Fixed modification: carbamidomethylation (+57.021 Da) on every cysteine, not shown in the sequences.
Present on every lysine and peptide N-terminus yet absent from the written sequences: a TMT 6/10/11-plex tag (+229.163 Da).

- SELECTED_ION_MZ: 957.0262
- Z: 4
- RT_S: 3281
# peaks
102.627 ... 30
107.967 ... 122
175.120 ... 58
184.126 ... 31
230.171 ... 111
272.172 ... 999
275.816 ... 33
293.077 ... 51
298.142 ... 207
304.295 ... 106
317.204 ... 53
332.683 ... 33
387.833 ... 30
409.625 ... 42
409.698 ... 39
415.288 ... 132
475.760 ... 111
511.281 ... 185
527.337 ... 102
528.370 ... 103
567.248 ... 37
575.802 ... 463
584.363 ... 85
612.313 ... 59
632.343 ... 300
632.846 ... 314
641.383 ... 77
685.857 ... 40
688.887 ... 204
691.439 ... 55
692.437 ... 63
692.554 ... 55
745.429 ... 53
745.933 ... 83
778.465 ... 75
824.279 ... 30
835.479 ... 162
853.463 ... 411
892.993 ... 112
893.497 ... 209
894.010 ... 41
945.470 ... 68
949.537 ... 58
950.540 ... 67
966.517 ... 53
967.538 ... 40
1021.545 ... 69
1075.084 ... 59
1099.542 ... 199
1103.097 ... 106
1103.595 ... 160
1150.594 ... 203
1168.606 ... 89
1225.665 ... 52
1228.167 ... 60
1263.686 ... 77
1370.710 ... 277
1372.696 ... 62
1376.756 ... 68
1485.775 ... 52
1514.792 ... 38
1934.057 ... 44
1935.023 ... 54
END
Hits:
1) SPLGGPDPAELLLMGSYLGKPGPPEPALPQDPR: almost certain, 99%
Modified residues: only the fixed ones
Formula: C168[13C]8H280N40[15N]2O50S
Precursor error: +4.4 ppm
Explained intensity: 53%
Bond coverage: 18 of 32
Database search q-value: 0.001
Precursor neutral mass: 3824.076 Da
Fragment ions: 175.120 = y1, 230.171 = intact tag, 272.172 = y2, 298.142 = y5-NH3++, 317.204 = b1, 415.288 = internal-GK, 527.337 = b3, 528.370 = internal-LGK, 584.363 = b4, 612.313 = y5, 641.383 = b5, 685.857 = y13++, 691.439 = internal-YLGK, 853.463 = b7, 892.993 = y15++, 893.497 = y8, 949.537 = y16++, 1021.545 = b9, 1103.097 = y19++, 1103.595 = y19++ isotope, 1150.594 = b10, 1168.606 = y20++, 1228.167 = b20++, 1263.686 = b11, 1370.710 = y13, 1376.756 = b12

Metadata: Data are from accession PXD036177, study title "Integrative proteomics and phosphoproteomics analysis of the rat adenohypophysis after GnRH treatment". Sample: Rattus norvegicus. Recorded for this sample: material: adenohypophysis; multiplexed conditions: negative control and GnRH (gonadorelin) treated. Digestion of the proteins employed trypsin. The peptide ions were fragmented by HCD; the mass spectrometer was Q Exactive HF.